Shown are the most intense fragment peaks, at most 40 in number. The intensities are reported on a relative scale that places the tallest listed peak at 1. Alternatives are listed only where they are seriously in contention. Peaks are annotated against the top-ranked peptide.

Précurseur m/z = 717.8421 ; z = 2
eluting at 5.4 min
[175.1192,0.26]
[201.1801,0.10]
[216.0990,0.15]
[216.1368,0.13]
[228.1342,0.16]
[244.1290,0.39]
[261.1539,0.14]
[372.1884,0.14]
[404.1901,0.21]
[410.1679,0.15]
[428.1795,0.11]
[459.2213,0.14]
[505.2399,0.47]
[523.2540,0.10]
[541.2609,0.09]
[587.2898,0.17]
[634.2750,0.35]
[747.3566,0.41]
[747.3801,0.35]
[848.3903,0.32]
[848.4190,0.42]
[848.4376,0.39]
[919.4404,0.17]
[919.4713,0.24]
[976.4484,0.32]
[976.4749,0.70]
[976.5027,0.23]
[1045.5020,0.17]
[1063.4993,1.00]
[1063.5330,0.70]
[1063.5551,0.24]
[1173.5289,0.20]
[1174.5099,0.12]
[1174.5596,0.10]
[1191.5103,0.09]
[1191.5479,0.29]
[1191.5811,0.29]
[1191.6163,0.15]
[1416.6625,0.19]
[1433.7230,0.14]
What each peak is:
y1: 175.1192
y4: 404.1901
y5: 505.2399
y6: 634.2750
y7: 747.3566
y8: 848.4190
y9: 919.4404
y10: 976.4749
y11: 1063.4993
y12: 1191.5479
b3: 244.1290
b4: 372.1884
b5: 459.2213
b7: 587.2898
y11-18: 1045.5020
y11-18^2+: 523.2540
y12-18: 1173.5289
a3: 216.1368
internal QS: 216.0990
internal VQ: 228.1342
Possible peptides:
- SGVQSGATLETGGDR - very high
Mods: none
Elemental formula: C56H95N19O25
Monoisotopic mass: 1433.6746 Da
Share of listed intensity explained: 57%
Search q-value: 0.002
Stretches of unproven order: S1-V3, G12-D14

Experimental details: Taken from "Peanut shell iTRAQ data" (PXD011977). The sample was obtained from Arachis hypogaea. Experimental condition: run type: fraction series; material: shell; extract: high-pH reversed-phase peptide fraction; itraq channels: mixed treatment conditions. Protease for the digest: trypsin. Measured on TripleTOF 5600.